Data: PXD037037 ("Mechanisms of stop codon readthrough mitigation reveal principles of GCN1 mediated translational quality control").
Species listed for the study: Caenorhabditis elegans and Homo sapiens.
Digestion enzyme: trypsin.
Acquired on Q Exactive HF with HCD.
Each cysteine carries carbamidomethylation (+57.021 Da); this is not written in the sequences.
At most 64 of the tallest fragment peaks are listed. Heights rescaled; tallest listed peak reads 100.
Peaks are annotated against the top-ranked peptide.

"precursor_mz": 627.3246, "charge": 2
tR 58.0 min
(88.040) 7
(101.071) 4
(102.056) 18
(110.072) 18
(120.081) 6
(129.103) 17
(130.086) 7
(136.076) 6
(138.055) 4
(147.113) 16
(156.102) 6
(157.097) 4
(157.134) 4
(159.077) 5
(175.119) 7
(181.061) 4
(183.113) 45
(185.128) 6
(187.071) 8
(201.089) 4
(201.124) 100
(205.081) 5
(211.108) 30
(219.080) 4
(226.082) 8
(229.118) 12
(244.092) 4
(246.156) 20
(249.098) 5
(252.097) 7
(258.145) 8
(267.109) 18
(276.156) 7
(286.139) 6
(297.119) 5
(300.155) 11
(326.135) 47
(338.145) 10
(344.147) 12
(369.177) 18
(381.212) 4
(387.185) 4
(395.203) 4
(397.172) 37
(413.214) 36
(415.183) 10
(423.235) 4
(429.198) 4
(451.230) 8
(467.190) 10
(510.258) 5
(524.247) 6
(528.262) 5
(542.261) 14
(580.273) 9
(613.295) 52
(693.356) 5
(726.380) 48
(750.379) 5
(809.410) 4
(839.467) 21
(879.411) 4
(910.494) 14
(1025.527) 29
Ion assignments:
147.113 → y1 +K
276.156 → y2 +E
413.214 → y3 +H
542.261 → y4 +E
613.295 → y5 +A
726.380 → y6 +I
839.467 → y7 +L
910.494 → y8 +A
1025.527 → y9 +D
229.118 → b2 +EV
344.147 → b3 +D
415.183 → b4 +A
528.262 → b5 +L
129.103 → y1-H2O
130.086 → y1-NH3
258.145 → y2-H2O
395.203 → y3-H2O
524.247 → y4-H2O
211.108 → b2-H2O
326.135 → b3-H2O
397.172 → b4-H2O
510.258 → b5-H2O
102.056 → a1
201.124 → a2
387.185 → a4
157.134 → AL-CO internal
159.077 → DA-CO internal
185.128 → AL internal
187.071 → DA internal
201.089 → AE internal
249.098 → EH-H2O internal
267.109 → EH internal
286.139 → VDA internal
300.155 → DAL internal
338.145 → AEH internal
451.230 → IAEH internal
467.190 → AEHE internal
88.040 → imm D
110.072 → imm H
Putative peptide: EVDALIAEHEK
Certainty: very strong, 99%
Molecular formula: C54H88N14O20
Theoretical neutral mass: 1252.6299 Da
Precursor mass error: +3.8 ppm
Explained intensity: 78%
From protein: Proteasome subunit alpha type-4 (pas-3, Q9N599)
Location: 229-239
Species: Caenorhabditis elegans
Stretches of unproven order: E1-V2